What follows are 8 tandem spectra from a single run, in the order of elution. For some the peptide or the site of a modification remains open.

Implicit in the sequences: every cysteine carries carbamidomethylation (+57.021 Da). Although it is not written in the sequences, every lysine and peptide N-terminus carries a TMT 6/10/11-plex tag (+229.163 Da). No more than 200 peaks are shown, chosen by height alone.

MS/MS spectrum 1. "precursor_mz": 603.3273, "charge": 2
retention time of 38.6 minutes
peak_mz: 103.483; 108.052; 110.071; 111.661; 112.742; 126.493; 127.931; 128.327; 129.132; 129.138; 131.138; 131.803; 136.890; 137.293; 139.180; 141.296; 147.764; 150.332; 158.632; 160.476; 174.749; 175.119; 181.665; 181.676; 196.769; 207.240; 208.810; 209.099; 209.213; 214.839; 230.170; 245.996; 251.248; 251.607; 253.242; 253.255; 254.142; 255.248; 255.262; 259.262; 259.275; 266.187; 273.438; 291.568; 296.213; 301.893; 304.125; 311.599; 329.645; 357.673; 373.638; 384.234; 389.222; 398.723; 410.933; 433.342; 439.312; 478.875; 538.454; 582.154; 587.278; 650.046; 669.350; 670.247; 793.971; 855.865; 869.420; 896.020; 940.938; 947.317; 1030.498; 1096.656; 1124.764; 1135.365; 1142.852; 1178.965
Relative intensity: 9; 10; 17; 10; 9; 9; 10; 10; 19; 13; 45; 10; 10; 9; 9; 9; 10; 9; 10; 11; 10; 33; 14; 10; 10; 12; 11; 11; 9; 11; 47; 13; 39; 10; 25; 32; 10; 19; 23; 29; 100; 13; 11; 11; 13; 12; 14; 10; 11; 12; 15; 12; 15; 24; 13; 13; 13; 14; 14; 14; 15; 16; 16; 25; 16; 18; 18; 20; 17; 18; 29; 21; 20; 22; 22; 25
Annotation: none
Possible sequences: unidentified

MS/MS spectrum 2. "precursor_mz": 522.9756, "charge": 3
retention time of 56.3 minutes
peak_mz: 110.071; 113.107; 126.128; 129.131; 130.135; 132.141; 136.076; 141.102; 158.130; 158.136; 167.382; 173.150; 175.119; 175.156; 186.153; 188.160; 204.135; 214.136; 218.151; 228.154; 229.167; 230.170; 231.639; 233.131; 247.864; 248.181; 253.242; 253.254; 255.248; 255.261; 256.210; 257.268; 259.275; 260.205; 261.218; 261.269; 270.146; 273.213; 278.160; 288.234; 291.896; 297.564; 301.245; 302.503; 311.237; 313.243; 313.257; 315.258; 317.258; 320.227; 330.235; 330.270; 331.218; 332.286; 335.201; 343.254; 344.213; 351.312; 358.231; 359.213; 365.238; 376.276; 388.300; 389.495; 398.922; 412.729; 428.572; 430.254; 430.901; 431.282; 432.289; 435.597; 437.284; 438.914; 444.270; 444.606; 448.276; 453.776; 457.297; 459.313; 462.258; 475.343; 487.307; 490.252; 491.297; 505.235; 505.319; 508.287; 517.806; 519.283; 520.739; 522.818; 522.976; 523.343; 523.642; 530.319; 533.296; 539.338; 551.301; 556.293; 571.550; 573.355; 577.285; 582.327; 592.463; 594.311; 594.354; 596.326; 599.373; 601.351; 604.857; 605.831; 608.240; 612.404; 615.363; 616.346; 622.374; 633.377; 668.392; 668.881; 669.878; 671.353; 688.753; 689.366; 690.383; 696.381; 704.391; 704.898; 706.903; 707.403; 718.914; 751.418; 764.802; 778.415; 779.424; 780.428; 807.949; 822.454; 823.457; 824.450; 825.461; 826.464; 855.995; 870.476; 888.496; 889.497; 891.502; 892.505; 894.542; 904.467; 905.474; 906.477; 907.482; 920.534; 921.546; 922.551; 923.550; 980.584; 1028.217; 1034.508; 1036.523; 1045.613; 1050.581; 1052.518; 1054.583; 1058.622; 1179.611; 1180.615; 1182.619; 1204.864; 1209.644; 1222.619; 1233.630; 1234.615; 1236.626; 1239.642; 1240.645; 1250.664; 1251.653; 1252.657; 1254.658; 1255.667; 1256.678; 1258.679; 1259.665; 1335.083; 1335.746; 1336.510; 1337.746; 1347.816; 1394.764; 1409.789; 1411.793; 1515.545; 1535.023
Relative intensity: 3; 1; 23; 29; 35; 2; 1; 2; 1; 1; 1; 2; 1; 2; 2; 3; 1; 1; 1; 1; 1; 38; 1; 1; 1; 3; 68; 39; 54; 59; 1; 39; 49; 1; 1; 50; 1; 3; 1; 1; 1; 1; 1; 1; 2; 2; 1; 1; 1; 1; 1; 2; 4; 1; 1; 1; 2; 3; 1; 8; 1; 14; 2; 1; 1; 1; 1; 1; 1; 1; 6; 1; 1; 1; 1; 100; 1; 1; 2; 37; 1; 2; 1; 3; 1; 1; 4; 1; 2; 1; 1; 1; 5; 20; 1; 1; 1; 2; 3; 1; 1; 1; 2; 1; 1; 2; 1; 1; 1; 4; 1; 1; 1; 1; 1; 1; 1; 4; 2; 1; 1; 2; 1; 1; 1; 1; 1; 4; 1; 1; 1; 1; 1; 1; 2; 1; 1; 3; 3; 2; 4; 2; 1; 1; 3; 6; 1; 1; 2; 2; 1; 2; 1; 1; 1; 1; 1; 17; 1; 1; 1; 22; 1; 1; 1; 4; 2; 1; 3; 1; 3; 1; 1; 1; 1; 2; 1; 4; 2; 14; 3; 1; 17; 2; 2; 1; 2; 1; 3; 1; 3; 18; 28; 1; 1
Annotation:
| m/z | ion |
|---|---|
| 376.276 | y1 +K |
| 505.319 | y2 +E |
| 633.377 | y3 +Q |
| 539.338 | y5++ +SK |
| 604.857 | y6++ +M |
| 359.213 | b1 +E |
| 490.252 | b2 +M |
| 577.285 | b3 +S |
| 596.326 | b6++ +KQE |
| 487.307 | y2-H2O |
| 615.363 | y3-H2O |
| 616.346 | y3-NH3 |
| 331.218 | a1 |
| 462.258 | a2 |
| 522.976 | parent+++ |
| 230.170 | whole tag |
| 126.128 | reporter ion |
| 129.131 | reporter ion |
| 130.135 | reporter ion |
Possible sequences:
1) EMSKQEK 90%

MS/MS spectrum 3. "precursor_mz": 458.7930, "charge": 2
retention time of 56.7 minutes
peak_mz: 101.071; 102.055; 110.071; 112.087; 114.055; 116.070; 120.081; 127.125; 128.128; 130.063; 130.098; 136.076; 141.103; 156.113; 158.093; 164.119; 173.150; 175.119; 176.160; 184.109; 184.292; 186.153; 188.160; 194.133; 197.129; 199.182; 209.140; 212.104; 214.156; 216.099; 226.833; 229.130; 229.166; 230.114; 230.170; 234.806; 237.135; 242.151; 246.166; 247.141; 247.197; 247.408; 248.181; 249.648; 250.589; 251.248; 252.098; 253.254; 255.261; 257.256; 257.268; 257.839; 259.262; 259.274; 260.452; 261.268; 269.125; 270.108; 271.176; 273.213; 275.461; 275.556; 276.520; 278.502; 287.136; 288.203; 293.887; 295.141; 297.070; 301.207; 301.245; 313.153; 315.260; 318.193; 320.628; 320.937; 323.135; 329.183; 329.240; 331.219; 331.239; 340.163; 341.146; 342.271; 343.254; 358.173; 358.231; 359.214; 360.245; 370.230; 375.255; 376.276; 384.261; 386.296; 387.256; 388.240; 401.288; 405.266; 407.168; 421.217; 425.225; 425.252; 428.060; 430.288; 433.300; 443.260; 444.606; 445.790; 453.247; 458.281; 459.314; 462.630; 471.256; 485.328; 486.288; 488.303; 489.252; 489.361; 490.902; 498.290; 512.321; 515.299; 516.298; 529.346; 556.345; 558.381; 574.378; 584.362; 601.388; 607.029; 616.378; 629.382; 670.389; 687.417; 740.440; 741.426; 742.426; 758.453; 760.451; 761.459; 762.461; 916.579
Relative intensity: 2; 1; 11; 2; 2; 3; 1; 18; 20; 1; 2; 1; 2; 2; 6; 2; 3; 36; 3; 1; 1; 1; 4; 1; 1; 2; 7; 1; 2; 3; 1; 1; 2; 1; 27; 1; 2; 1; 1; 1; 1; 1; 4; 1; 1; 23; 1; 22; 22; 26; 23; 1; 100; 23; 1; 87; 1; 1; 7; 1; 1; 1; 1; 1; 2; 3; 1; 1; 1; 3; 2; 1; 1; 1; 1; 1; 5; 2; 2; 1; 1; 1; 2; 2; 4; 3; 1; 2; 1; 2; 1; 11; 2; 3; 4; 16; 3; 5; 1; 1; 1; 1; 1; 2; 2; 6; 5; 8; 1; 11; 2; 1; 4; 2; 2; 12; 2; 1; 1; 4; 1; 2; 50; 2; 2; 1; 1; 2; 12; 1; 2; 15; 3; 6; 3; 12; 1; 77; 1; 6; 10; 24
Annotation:
| m/z | ion |
|---|---|
| 175.119 | y1 +R |
| 288.203 | y2 +L |
| 401.288 | y3 +I |
| 529.346 | y5 +AG |
| 331.219 | b1 +T |
| 388.240 | b2 +G |
| 516.298 | b4 +AG |
| 629.382 | b5 +I |
| 158.093 | y1-NH3 |
| 271.176 | y2-NH3 |
| 384.261 | y3-NH3 |
| 512.321 | y5-NH3 |
| 370.230 | b2-H2O |
| 498.290 | b4-H2O |
| 360.245 | a2 |
| 488.303 | a4 |
| 601.388 | a5 |
| 916.579 | parent |
| 112.087 | immonium R-NH3 |
| 230.170 | whole tag |
| 127.125 | reporter ion |
| 128.128 | reporter ion |
Possible sequences:
1) TGAGILR 35%
2) another sequence or form 65%

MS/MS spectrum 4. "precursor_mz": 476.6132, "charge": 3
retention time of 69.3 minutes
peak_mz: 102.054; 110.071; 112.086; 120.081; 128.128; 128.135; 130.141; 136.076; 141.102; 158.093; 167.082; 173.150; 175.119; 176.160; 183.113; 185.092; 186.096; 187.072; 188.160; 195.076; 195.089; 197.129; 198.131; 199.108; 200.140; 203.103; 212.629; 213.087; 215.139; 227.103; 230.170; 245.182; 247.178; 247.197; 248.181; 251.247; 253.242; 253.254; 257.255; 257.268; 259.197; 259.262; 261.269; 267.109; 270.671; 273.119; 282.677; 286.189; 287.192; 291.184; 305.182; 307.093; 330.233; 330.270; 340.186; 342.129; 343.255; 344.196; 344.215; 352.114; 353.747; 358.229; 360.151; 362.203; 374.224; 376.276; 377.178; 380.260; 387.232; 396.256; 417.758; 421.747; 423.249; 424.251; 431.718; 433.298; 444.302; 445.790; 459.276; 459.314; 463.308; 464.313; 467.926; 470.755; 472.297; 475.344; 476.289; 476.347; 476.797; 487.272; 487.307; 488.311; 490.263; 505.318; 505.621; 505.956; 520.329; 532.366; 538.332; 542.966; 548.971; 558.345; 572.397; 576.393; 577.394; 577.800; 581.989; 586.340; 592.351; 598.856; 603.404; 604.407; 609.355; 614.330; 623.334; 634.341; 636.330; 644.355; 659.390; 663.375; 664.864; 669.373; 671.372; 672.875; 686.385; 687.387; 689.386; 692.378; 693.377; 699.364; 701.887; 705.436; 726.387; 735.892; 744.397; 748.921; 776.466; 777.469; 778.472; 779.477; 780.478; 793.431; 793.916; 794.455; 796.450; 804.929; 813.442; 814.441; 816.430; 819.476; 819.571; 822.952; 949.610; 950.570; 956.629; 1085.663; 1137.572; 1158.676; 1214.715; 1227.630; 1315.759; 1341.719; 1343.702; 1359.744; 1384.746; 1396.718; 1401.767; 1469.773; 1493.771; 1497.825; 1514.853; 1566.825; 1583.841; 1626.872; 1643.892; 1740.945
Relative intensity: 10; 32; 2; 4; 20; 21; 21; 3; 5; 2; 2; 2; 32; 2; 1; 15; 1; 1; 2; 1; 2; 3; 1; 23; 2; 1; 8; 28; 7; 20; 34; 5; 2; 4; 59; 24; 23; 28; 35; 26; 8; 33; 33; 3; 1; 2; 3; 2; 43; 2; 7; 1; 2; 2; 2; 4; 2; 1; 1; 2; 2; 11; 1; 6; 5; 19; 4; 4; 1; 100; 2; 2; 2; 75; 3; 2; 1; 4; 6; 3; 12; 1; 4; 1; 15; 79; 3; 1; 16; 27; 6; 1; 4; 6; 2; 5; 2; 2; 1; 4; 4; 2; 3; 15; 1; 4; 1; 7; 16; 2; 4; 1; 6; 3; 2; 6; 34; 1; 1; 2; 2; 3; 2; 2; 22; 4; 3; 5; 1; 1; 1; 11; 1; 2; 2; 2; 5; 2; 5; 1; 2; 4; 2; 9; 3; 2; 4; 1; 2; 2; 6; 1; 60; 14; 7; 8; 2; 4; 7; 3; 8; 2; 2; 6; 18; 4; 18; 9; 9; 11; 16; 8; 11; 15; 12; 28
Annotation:
| m/z | ion |
|---|---|
| 376.276 | y1 +K |
| 505.318 | y2 +E |
| 592.351 | y3 +S |
| 705.436 | y4 +L |
| 819.476 | y5 +N |
| 343.255 | b1 +L |
| 472.297 | b2 +E |
| 609.355 | b3 +H |
| 305.182 | b3++ |
| 362.203 | b4++ +N |
| 487.307 | y2-H2O |
| 344.215 | y4-H2O++ |
| 444.302 | a2 |
| 102.054 | immonium E |
| 110.071 | immonium H |
| 230.170 | whole tag |
| 128.128 | reporter ion |
| 128.135 | reporter ion |
| 130.141 | reporter ion |
| 488.311 | y2-H2O 13C |
Possible sequences:
1) LEHNLSEK 85%
2) another sequence or form 15%

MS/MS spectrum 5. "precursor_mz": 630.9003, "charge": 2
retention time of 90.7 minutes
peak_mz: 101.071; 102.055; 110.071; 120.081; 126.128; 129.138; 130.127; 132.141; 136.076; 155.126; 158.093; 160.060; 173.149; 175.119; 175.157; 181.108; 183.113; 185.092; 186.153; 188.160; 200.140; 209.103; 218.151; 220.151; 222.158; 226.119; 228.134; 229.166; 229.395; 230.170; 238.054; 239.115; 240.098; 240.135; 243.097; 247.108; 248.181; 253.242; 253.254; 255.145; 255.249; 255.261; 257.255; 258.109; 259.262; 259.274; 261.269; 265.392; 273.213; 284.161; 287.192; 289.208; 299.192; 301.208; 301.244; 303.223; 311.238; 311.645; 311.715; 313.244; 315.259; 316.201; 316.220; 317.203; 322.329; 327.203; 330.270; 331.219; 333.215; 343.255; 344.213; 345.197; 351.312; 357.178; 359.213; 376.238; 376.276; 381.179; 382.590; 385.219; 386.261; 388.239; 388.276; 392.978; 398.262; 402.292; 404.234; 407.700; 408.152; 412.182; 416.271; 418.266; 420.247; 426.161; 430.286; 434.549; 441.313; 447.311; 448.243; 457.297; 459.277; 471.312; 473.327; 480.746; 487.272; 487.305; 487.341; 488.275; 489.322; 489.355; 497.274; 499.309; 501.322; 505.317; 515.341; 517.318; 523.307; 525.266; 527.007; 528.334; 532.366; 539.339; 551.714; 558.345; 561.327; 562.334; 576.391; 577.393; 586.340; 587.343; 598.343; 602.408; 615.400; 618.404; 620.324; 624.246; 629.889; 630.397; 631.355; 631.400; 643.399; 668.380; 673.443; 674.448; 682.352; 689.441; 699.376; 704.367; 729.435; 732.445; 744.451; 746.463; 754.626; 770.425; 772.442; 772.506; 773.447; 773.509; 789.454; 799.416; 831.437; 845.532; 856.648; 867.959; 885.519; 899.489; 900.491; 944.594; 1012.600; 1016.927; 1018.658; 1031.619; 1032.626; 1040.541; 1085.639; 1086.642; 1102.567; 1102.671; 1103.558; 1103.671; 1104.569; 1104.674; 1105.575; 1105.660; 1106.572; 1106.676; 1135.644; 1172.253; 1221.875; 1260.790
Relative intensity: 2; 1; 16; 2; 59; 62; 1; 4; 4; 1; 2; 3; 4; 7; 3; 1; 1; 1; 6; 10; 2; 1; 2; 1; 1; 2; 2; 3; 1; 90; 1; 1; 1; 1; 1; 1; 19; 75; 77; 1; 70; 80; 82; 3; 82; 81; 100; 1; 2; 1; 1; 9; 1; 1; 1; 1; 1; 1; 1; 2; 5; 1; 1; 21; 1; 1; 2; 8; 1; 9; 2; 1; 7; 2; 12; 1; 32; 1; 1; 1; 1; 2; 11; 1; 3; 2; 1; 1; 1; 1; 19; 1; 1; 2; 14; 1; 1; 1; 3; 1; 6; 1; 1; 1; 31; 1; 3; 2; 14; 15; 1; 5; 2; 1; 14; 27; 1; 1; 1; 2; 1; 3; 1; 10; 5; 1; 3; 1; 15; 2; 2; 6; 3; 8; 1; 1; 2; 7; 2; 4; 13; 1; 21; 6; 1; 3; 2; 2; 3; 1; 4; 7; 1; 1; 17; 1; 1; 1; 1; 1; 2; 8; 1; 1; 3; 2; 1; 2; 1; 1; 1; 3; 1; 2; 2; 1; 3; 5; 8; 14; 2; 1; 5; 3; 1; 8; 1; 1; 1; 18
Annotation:
| m/z | ion |
|---|---|
| 376.276 | y1 +K |
| 618.404 | y3 +EI |
| 746.463 | y4 +Q |
| 845.532 | y5 +V |
| 944.594 | y6 +V |
| 317.203 | b1 +S |
| 416.271 | b2 +V |
| 515.341 | b3 +V |
| 643.399 | b4 +Q |
| 772.442 | b5 +E |
| 885.519 | b6 +I |
| 729.435 | y4-NH3 |
| 398.262 | b2-H2O |
| 289.208 | a1 |
| 388.276 | a2 |
| 487.341 | a3 |
| 615.400 | a4 |
| 744.451 | a5 |
| 1260.790 | parent |
| 101.071 | immonium Q |
| 102.055 | immonium E |
| 230.170 | whole tag |
| 126.128 | reporter ion |
| 129.138 | reporter ion |
| 130.127 | reporter ion |
| 773.447 | b5 13C |
Possible sequences:
1) SVVQEIK 85%
2) another sequence or form 15%

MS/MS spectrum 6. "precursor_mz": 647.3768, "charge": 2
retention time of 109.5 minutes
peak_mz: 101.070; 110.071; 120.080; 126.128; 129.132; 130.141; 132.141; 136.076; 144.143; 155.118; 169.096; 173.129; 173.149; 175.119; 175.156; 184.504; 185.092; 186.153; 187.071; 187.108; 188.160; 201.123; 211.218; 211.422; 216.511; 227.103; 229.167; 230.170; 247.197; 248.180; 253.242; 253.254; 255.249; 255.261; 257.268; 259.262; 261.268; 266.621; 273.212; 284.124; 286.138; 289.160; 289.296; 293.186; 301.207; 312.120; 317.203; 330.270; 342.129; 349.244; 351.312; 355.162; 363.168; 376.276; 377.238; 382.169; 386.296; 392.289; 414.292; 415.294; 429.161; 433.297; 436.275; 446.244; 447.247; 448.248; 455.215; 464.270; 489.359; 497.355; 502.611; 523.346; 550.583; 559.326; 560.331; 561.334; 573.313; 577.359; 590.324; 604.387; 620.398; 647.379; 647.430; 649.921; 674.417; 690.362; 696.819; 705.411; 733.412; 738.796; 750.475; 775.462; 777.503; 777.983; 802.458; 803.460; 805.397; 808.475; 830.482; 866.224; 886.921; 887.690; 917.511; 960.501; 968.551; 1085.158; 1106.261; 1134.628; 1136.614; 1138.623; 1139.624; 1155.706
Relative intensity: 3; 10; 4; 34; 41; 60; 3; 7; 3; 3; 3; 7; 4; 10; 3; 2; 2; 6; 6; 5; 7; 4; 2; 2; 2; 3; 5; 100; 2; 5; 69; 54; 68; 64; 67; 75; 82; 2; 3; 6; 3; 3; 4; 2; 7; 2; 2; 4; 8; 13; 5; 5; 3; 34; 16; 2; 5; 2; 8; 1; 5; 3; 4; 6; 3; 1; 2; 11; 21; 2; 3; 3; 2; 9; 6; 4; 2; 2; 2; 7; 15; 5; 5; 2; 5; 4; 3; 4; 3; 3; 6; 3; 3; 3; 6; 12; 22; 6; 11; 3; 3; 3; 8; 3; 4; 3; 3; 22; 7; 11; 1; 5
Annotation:
| m/z | ion |
|---|---|
| 376.276 | y1 +K |
| 489.359 | y2 +I |
| 604.387 | y3 +D |
| 830.482 | y5 +PE |
| 917.511 | y6 +S |
| 377.238 | b1 +F |
| 464.270 | b2 +S |
| 690.362 | b4 +PE |
| 805.397 | b5 +D |
| 349.244 | a1 |
| 436.275 | a2 |
| 647.379 | parent++ |
| 120.080 | immonium F |
| 230.170 | whole tag |
| 126.128 | reporter ion |
| 129.132 | reporter ion |
| 130.141 | reporter ion |
Possible sequences:
1) FSPEDIK 30%
2) another sequence or form 70%

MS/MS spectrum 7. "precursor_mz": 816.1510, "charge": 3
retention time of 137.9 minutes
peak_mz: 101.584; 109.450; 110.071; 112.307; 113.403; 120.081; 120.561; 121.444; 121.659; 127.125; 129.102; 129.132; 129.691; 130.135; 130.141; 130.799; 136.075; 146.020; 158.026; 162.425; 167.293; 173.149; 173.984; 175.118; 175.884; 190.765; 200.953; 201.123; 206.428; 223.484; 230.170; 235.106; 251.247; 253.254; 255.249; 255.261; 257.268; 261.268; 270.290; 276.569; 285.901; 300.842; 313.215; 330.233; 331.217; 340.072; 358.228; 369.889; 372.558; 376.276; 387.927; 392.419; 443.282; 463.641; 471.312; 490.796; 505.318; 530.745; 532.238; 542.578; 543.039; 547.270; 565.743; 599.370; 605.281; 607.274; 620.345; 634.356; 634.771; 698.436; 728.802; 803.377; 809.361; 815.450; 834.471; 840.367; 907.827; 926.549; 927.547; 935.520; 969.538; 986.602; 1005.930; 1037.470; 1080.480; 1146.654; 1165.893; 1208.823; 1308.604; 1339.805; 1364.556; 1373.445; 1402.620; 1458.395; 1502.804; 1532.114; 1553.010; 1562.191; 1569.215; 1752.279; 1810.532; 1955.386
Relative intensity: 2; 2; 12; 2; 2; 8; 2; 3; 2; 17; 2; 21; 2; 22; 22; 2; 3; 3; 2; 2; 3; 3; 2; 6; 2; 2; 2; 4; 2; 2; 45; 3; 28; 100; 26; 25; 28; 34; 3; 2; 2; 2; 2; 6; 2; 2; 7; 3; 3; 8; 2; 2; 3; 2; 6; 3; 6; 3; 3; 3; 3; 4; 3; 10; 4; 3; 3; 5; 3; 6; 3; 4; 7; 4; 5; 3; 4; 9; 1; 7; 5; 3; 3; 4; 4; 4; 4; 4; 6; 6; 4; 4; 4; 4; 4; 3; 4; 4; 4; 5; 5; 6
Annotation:
| m/z | ion |
|---|---|
| 376.276 | y1 +K |
| 505.318 | y2 +E |
| 634.356 | y3 +E |
| 834.471 | y5 +SL |
| 935.520 | y6 +T |
| 358.228 | b1 +Q |
| 471.312 | b2 +L |
| 599.370 | b3 +Q |
| 698.436 | b4 +V |
| 926.549 | b6 +ID |
| 330.233 | a1 |
| 230.170 | whole tag |
| 127.125 | reporter ion |
| 129.132 | reporter ion |
| 130.135 | reporter ion |
| 130.141 | reporter ion |
| 927.547 | b6 13C |
Possible sequences:
1) QLQVIDKEVTSLEEK 90%

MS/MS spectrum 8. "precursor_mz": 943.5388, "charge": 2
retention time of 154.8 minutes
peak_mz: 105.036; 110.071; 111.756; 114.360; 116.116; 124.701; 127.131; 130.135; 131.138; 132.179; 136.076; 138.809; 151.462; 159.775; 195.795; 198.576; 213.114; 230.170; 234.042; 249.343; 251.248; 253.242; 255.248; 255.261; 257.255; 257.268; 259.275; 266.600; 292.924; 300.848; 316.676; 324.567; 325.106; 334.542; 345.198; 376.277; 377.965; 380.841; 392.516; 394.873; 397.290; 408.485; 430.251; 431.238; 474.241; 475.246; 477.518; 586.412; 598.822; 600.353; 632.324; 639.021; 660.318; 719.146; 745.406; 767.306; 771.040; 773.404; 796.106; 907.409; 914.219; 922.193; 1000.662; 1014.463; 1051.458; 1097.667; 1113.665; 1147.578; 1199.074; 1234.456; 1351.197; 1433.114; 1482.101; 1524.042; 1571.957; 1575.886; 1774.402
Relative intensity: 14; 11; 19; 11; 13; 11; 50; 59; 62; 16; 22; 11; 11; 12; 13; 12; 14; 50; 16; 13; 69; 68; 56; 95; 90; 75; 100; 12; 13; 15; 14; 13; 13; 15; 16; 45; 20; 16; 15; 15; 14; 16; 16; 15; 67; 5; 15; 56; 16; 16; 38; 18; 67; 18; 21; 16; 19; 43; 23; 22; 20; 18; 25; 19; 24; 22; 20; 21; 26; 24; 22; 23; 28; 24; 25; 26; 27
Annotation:
| m/z | ion |
|---|---|
| 376.277 | y1 +K |
| 586.412 | y3 +PI |
| 1113.665 | y8 |
| 345.198 | b1 +D |
| 474.241 | b2 +E |
| 660.318 | b3 +W |
| 773.404 | b4 +I |
| 632.324 | a3 |
| 745.406 | a4 |
| 230.170 | whole tag |
| 127.131 | reporter ion |
| 130.135 | reporter ion |
| 131.138 | reporter ion |
| 475.246 | b2 13C |
Possible sequences:
1) DEWIPTESLPIK 60%
2) another sequence or form 40%

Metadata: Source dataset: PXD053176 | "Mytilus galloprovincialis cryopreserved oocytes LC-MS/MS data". The material is from Mytilus galloprovincialis. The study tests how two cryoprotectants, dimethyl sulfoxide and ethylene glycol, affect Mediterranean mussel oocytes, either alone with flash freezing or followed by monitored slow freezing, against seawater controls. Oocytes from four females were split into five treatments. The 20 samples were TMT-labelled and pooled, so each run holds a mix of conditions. Experimental condition: material: oocytes; multiplexed conditions: seawater control, DMSO 1.5 M, ethylene glycol 1.5 M, each cryoprotectant with flash freezing or monitored slow freezing; fraction: 4. Protease for the digest: trypsin. Instrument for these spectra: LTQ Orbitrap Elite.